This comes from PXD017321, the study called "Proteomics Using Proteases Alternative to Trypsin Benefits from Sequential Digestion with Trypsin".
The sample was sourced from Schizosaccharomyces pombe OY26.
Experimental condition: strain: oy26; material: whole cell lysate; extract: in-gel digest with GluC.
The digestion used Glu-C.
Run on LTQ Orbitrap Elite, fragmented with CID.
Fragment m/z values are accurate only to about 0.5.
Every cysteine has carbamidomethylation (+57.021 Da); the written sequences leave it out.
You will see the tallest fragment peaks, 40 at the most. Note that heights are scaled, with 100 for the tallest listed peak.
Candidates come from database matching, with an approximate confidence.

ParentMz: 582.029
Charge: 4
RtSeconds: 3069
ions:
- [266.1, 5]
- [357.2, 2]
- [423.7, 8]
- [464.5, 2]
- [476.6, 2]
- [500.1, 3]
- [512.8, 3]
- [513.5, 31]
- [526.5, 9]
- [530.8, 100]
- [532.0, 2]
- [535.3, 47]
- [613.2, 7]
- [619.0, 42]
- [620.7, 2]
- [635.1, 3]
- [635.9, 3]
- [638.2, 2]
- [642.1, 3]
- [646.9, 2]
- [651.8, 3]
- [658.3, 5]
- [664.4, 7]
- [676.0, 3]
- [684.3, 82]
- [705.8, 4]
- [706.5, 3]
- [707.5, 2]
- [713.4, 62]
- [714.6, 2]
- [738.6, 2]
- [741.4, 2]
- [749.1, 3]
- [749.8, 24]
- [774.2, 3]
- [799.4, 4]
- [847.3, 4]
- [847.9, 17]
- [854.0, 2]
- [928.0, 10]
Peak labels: 642.1 = y12^2+ | 705.8 = y14^2+ +GA | 749.8 = y15^2+ +S | 684.3 = y20^3+ | 713.4 = y21^3+ +S | 513.5 = b11-H2O^2+ | 619.0 = y18^3+ or b13^2+
Suggested sequence: TSSPVCPVSGAHGGADKKCPALE
Estimated confidence: good
Modified residues: only the fixed ones | Chemical formula: C96H157N29O34S2 | Matched intensity: 48% | Backbone bonds with an ion: 5 of 22 | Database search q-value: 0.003 | Taxon: Schizosaccharomyces pombe | Observed mass: 2324.087 Da | Order taken from the database: T1-S2, P4-V8, G10-A11, H12-E23